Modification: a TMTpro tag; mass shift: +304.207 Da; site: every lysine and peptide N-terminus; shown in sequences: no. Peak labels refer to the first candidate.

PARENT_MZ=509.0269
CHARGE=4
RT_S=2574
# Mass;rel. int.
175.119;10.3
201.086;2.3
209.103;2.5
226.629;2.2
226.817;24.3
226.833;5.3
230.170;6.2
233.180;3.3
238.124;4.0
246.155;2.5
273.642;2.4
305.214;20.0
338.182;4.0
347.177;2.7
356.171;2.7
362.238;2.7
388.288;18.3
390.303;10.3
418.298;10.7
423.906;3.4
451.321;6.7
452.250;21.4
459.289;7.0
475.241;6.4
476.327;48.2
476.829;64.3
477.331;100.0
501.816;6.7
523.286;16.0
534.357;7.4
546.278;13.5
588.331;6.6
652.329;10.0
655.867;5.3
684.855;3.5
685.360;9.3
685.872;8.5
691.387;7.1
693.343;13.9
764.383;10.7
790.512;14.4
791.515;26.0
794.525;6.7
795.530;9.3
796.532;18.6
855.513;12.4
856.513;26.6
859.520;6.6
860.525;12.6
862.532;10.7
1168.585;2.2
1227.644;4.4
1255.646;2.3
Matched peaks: 175.119 = y1 +R, 338.182 = y2 +Y, 475.241 = y3 +H, 238.124 = y3^2+, 546.278 = y4 +A, 273.642 = y4^2+, 693.343 = y5 +F, 347.177 = y5^2+, 764.383 = y6 +A, 655.867 = y8^2+ +NK, 691.387 = y9^2+ +A, 452.250 = b1 +M(ox), 523.286 = b2 +A, 652.329 = b3 +E, 459.289 = b2-CH4SO, 588.331 = b3-CH4SO, 305.214 = intact tag
Peptide call: M(ox)AEANKAFAHYR
Estimated probability: 99%
Next best: n/a
PTMs: oxidation on M1
Calculated monoisotopic mass: 2032.0810 Da
Error: -1.2 ppm
Share of listed intensity explained: 24%
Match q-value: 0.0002
Neutral mass: 2032.078 Da

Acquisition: The proteins were cleaved with trypsin. Run on Orbitrap Fusion Lumos.